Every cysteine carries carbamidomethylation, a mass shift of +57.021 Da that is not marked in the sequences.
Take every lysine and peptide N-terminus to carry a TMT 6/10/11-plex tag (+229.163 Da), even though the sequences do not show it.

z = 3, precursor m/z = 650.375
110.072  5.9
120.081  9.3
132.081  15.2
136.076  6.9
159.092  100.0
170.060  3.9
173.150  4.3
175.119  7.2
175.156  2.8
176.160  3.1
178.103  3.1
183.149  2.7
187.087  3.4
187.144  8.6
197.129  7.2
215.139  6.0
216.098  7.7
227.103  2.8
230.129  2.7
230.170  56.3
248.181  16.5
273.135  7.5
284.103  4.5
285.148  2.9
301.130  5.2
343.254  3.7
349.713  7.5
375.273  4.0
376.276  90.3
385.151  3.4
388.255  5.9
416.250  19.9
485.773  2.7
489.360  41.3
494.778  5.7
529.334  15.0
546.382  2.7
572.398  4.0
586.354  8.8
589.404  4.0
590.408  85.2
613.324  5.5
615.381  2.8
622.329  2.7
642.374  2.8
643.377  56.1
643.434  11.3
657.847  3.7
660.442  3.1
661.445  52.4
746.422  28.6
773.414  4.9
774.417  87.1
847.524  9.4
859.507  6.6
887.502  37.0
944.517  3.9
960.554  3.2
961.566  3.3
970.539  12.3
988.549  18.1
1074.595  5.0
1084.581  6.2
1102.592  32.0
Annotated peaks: 159.092 is imm(W) | 187.144 is int(LT-CO) | 197.129 is int(LT-H2O) | 215.139 is int(LT) | 216.098 is int(TN) | 230.170 is cleaved tag | 273.135 is int(NW-CO) | 301.130 is int(NW) | 376.276 is y1 | 388.255 is a1 | 416.250 is b1 | 489.360 is y2 | 529.334 is b2 | 572.398 is y3-H2O | 586.354 is b3 | 590.408 is y3 | 615.381 is a4 | 643.377 is b4 | 643.434 is y4-H2O | 661.445 is y4 | 746.422 is a5 | 774.417 is b5 | 847.524 is y5 | 859.507 is a6 | 887.502 is b6 | 960.554 is a7 | 961.566 is y6 | 970.539 is b7-H2O | 988.549 is b7 | 1074.595 is a8 | 1084.581 is b8-H2O | 1102.592 is b8
Best hit: WLGGMLTNWATIK, 0.99
Intensity explained: 84%
Bonds covered: 12 of 12
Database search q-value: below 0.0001
Observed mass: 1948.103 Da
Order taken from the database: none

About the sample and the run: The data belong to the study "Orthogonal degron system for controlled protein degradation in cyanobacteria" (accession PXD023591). Sample species: Synechococcus elongatus PCC 7942 = FACHB-805. The sample: strain: PCC 7942; method: TMT labelling, nanoLC-MS/MS Q Exactive HF-X, HCD DDA; mixed conditions: uninduced, 2 h induced, 4 h induced degron system (3 replicates each). Enzyme: trypsin.